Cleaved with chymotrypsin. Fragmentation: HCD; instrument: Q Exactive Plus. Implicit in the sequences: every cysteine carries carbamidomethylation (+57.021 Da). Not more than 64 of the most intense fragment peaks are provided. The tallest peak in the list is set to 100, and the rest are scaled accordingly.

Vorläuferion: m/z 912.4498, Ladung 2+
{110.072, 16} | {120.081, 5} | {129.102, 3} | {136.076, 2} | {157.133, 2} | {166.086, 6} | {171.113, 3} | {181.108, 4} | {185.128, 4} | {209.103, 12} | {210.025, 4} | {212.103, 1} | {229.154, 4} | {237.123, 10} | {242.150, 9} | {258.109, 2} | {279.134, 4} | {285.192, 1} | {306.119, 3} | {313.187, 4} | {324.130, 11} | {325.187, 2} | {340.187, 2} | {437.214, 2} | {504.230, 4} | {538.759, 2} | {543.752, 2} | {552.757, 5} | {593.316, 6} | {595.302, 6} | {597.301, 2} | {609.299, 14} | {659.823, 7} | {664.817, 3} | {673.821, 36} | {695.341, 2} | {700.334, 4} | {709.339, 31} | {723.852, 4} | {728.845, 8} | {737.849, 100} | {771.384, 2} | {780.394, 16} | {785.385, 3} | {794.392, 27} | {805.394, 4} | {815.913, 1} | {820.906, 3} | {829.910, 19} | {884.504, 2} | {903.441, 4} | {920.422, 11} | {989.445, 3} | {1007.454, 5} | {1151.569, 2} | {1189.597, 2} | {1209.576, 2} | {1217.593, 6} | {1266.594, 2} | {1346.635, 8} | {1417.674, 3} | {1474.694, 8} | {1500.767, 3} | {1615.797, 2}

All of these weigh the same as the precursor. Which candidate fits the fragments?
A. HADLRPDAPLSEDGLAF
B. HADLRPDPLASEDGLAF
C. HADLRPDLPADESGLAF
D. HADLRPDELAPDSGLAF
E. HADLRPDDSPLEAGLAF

Choose E, HADLRPDDSPLEAGLAF. Matched b and y ions by option: 15 for A, 15 for B, 15 for C, 16 for D and 23 for E.

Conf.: near certain, 99%
Identified fragments: 737.849 [b14++]; 673.821 [b12++]; 709.339 [b13++]; 794.392 [b15++]; 829.910 [b16++]; 110.072 [H immonium]; 609.299 [b11++]; 209.103 [b2]; 324.130 [b3]; 920.422 [b8]; 237.123 [y2]; 242.150 [internal AGL]; 1474.694 [b14]; 728.845 [b14-H2O++]; 1346.635 [b12]; 166.086 [y1]; 593.316 [b5]; 1217.593 [b11]; 552.757 [b10++]; 1007.454 [b9]; 120.081 [F immonium]; 805.394 [b7]; 700.334 [b13-H2O++]; 903.441 [prec-H2O++]; 504.230 [b9++]; 313.187 [internal AGLA]; 181.108 [a2]; 185.128 [internal LA]; 785.385 [b15-H2O++]; 1417.674 [b13]; 1500.767 [y14]; 171.113 [internal GL]; 664.817 [b12-H2O++]; 989.445 [b9-H2O]; 306.119 [b3-H2O]; 820.906 [b16-H2O++]; 1615.797 [y15]; 340.187 [internal PLE]; 543.752 [b10-H2O++]; 437.214 [b4]; 258.109 [internal EAG]; 1189.597 [a11]; 157.133 [internal LA-CO]